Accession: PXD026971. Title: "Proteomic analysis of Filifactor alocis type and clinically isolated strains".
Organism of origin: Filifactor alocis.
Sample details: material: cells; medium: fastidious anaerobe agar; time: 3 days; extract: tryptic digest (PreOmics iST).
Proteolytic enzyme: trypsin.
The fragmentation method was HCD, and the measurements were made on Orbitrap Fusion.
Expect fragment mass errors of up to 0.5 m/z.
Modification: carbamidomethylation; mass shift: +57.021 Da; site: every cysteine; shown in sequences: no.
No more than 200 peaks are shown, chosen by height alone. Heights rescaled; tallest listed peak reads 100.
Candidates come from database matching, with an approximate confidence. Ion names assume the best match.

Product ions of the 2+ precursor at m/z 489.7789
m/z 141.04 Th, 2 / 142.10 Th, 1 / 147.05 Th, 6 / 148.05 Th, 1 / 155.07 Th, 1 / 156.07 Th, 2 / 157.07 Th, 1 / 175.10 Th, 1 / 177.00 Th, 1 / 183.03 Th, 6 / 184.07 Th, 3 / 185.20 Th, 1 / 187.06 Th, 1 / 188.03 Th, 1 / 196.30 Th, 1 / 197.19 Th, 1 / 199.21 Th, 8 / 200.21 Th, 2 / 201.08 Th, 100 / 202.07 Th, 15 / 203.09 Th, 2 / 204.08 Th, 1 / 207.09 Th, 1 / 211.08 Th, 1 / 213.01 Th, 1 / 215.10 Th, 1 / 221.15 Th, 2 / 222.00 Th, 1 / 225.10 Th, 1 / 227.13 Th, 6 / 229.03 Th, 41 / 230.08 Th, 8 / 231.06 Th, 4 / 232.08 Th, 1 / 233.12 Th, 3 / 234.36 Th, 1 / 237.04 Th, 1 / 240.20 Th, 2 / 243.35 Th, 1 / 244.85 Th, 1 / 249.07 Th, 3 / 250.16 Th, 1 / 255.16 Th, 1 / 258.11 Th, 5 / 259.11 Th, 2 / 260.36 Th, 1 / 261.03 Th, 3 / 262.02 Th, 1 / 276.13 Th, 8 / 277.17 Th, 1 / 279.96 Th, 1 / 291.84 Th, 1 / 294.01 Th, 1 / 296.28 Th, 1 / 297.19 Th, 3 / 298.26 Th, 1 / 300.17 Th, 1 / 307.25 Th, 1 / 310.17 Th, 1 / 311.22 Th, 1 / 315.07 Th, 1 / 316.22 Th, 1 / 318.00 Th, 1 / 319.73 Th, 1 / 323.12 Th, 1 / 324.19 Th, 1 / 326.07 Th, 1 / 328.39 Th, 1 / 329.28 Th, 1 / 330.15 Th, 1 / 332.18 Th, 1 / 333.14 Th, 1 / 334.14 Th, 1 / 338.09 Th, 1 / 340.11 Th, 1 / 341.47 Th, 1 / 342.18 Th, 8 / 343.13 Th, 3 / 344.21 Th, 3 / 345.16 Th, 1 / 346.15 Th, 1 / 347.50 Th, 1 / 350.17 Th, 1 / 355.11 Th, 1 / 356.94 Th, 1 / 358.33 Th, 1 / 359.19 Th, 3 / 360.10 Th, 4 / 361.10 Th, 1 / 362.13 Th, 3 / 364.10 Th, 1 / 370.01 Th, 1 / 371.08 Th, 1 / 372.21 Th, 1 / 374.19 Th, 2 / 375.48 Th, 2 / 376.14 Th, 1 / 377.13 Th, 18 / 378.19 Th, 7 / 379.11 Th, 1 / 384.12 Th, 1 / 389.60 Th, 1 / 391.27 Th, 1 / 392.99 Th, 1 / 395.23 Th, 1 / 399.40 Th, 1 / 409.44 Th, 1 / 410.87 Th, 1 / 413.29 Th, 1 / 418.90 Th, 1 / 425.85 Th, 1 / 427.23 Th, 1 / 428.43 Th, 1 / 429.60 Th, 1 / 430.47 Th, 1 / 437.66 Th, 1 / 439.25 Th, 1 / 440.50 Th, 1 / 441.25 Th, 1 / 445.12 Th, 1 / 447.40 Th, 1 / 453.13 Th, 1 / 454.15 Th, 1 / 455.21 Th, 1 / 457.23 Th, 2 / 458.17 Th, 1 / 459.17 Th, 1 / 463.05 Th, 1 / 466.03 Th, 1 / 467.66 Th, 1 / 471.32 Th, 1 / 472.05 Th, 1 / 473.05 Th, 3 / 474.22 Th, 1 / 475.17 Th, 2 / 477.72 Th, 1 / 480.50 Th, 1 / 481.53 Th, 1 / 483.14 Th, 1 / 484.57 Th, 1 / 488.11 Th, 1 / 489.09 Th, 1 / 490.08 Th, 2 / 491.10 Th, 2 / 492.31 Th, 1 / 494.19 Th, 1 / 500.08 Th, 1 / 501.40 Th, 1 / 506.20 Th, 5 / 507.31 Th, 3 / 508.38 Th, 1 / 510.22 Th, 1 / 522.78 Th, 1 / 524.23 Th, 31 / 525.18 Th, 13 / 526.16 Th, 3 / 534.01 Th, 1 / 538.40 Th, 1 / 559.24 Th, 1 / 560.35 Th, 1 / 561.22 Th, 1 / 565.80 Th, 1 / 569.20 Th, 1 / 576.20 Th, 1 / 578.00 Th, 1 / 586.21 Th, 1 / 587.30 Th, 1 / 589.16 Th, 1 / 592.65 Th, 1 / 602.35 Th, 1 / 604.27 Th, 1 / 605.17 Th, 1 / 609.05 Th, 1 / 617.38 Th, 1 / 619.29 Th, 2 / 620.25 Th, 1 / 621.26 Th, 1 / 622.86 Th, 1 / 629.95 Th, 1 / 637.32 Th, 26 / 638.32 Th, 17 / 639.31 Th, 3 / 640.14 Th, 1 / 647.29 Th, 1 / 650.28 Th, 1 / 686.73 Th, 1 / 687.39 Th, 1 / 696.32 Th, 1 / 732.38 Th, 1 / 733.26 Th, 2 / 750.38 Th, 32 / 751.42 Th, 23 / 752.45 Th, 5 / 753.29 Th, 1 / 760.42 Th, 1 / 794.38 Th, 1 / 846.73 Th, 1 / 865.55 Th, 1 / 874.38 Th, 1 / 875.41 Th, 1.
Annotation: 147.05 (y1) | 276.13 (y2) | 377.13 (y3) | 524.23 (y4) | 637.32 (y5) | 750.38 (y6) | 229.03 (b2) | 342.18 (b3) | 258.11 (y2-H2O) | 359.19 (y3-H2O) | 360.10 (y3-NH3) | 506.20 (y4-H2O) | 619.29 (y5-H2O) | 201.08 (a2) | 361.10 (y3-NH3 isotope) | 525.18 (y4 isotope) | 620.25 (y5-H2O isotope)
Top candidate: DLLIFTEK, very strong, 99%
Formula: C46H75N9O14
Calculated mass: 977.5433 Da
Mass error: -0.1 ppm
Intensity explained: 56%
Protein match: Ferredoxin--NADP+ reductase, subunit alpha (HMPREF0389_00043, D6GR39)
Protein positions: 145-152
Taxon: Filifactor alocis